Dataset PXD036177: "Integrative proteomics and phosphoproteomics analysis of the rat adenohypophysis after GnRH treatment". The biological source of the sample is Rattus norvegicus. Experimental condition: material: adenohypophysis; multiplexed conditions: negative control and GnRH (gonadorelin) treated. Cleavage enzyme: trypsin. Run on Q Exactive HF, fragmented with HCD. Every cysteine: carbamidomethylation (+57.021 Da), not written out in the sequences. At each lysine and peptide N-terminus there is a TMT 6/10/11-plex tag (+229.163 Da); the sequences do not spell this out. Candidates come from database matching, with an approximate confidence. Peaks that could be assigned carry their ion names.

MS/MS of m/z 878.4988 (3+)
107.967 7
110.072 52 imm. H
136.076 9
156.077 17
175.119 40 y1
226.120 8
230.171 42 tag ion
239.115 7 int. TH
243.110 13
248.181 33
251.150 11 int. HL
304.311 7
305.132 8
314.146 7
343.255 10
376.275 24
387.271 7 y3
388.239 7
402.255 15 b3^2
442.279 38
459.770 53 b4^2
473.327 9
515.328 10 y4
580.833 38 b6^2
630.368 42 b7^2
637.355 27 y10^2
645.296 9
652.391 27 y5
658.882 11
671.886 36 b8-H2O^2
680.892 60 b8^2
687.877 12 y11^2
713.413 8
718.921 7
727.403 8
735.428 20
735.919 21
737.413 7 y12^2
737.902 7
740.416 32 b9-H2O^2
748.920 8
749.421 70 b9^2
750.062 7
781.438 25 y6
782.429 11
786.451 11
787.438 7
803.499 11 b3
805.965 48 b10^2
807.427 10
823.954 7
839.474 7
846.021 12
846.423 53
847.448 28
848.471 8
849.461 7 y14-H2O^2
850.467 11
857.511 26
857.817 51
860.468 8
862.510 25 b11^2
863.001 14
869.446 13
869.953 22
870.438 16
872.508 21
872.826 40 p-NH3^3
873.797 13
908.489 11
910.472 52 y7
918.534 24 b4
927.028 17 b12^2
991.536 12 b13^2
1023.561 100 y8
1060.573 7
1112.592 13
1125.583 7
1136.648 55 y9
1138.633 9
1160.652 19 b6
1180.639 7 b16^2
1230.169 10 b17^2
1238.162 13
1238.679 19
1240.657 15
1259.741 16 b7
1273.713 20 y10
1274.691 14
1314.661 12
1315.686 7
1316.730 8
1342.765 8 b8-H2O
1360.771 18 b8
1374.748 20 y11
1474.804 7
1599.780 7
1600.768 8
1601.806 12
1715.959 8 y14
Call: TKDDLEVTHLIEEHQLVR (99%)
PTMs: only the fixed ones
Molecular formula: C110[13C]8H195N29[15N]2O36
Matched intensity: 58%
Bonds covered: 14 of 17
Observed mass: 2632.475 Da